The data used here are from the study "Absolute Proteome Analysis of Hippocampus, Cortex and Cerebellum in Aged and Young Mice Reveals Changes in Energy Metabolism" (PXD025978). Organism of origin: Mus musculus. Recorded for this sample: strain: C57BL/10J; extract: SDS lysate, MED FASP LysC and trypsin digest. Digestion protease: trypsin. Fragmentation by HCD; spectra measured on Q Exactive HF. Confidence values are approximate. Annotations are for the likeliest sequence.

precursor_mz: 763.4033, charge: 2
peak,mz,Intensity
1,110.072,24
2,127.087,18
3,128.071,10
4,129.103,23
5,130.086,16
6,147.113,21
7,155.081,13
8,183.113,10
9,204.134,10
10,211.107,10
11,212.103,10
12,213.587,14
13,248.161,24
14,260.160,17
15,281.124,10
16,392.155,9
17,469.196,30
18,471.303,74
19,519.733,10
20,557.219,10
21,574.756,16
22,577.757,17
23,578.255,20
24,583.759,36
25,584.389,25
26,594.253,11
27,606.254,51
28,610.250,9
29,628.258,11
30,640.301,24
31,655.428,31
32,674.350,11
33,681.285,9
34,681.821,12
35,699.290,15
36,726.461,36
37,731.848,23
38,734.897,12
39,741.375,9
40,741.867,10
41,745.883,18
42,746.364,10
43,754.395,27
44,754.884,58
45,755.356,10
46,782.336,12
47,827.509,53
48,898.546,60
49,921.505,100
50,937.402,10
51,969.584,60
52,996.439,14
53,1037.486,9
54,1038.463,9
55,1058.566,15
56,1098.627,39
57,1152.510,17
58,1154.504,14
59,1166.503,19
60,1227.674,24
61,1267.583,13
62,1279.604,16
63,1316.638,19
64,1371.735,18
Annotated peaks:
ion	m/z
y1	147.113
y4	471.303
y5	584.389
y6	655.428
y7	726.461
y8	827.509
y9	898.546
y10	969.584
y11	1098.627
y12	1227.674
y15++	734.897
b2	155.081
b3	212.103
b6	557.219
b7	628.258
b8	699.290
y1-H2O	129.103
y1-NH3	130.086
b4-H2O	281.124
b7-H2O	610.250
b8-H2O	681.285
b9-H2O	782.336
b12-H2O	1037.486
a2	127.087
parent-H2O++	754.395
parent-NH3++	754.884
Candidate sequences: {"GPGSEEAATAALPARK": "99%"}
PTMs: none
Calculated mass: 1524.7896 Da
Bonds covered: 13 of 15
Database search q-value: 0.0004
Protein match: AP-3 complex subunit beta-2 (Ap3b2, Q9JME5)
Precursor neutral mass: 1524.792 Da